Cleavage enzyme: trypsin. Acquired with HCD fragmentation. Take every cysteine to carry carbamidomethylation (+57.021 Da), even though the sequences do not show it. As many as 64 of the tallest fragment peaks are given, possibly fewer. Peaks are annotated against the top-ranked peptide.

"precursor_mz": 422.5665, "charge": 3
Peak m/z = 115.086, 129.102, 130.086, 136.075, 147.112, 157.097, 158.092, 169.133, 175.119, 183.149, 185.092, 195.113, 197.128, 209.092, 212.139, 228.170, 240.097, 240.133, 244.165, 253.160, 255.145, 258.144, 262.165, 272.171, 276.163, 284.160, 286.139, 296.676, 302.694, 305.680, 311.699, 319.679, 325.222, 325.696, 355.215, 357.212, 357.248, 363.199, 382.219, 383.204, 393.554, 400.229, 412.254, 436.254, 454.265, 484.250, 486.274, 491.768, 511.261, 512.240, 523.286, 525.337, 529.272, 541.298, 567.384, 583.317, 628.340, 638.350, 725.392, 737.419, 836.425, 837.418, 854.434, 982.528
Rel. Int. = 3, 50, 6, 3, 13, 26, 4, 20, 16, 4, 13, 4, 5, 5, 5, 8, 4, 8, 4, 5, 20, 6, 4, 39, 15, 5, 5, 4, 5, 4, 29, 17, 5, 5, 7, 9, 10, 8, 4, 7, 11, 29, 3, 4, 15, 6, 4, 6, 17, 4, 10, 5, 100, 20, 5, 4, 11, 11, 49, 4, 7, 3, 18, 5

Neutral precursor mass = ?
1264.678 Da, found by subtracting 1.00728 from the m/z and multiplying the difference by 3.

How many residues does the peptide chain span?
11 residues in total.

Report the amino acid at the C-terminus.
Residue: arginine (R).

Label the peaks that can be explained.
175.119: y1
272.171: y2
400.229: y3
529.272: y4
628.340: y5
725.392: y6
363.199: y6++
854.434: y7
982.528: y8
491.768: y8++
393.554: y10+++
185.092: b2
284.160: b3
412.254: b4
541.298: b5
638.350: b6
319.679: b6++
737.419: b7
158.092: y1-NH3
255.145: y2-NH3
382.219: y3-H2O
383.204: y3-NH3
511.261: y4-H2O
512.240: y4-NH3
836.425: y7-H2O
523.286: b5-H2O
157.097: a2
169.133: internal PV-CO
197.128: internal PV
228.170: internal VK
240.133: internal KE-H2O
258.144: internal KE
325.222: internal PVK
357.212: internal VKE
454.265: internal PVKE

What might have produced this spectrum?
SPVKEPVEQPR
Confidence: secure, 99%